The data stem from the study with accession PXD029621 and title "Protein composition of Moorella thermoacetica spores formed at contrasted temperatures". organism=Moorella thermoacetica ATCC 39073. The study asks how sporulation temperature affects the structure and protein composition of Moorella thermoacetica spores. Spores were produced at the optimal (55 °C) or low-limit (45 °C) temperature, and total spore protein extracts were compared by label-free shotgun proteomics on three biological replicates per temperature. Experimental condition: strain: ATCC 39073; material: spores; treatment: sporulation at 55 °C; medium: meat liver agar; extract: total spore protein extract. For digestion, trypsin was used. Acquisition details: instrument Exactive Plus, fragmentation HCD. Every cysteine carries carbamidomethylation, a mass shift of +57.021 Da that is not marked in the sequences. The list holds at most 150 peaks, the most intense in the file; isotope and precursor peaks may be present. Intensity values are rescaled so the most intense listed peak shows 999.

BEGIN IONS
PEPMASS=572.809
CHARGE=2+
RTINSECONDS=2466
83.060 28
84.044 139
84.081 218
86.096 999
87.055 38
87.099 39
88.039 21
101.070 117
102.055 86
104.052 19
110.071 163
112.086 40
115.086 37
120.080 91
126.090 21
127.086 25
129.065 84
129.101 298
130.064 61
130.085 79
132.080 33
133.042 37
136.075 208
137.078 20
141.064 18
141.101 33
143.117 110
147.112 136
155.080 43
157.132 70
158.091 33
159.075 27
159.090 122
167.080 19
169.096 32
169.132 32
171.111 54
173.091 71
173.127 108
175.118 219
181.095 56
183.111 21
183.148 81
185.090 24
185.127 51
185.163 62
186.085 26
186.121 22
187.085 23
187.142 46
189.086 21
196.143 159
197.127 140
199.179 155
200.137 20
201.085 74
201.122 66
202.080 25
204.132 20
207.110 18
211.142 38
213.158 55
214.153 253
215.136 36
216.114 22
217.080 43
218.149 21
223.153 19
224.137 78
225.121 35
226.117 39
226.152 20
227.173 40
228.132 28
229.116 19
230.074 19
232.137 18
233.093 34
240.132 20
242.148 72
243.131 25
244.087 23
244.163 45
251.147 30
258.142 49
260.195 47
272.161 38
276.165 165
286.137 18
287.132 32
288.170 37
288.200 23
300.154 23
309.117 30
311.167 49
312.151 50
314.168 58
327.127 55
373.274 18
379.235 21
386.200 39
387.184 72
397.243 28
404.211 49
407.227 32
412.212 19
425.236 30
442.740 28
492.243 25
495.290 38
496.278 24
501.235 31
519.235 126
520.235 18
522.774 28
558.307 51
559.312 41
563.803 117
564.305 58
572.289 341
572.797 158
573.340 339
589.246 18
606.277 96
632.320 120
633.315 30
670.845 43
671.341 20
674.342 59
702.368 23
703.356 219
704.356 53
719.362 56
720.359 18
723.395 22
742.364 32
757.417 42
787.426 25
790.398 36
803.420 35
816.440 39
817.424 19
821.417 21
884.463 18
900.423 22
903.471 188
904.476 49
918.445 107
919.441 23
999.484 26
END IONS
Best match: QISLAIDQEK, 90%
PTMs: none | Calculated monoisotopic mass: 1143.6136 Da | Share of listed intensity explained: 40% | Cleavages seen: 7 of 9 | Residues the ladder does not order: Q1-I2, Q8-E9
Matched peaks:
| m/z | ion |
|---|---|
| 84.044 | imm. E-H2O |
| 84.081 | imm. K-NH3 |
| 86.096 | imm. L/I |
| 87.099 | imm. L/I M+1 |
| 88.039 | imm. D |
| 101.070 | a1 |
| 102.055 | imm. E |
| 129.101 | y1-H2O |
| 130.085 | y1-NH3 |
| 147.112 | y1 |
| 214.153 | a2 |
| 224.137 | b2-H2O |
| 225.121 | b2-NH3 |
| 242.148 | b2 |
| 258.142 | y2-H2O |
| 272.161 | internal SLA |
| 300.154 | internal AID |
| 311.167 | b3-H2O |
| 312.151 | b3-NH3 |
| 386.200 | y3-H2O |
| 387.184 | y3-NH3 |
| 404.211 | y3 |
| 425.236 | b4-NH3 |
| 495.290 | b5-H2O |
| 496.278 | b5-NH3 |
| 519.235 | y4 |
| 520.235 | y4 M+1 |
| 563.803 | p-H2O++ |
| 564.305 | p-H2O++ M+1 |
| 632.320 | y5 |
| 703.356 | y6 |
| 704.356 | y6 M+1 |
| 723.395 | b7-H2O |
| 816.440 | y7 |
| 903.471 | y8 |
| 904.476 | y8 M+1 |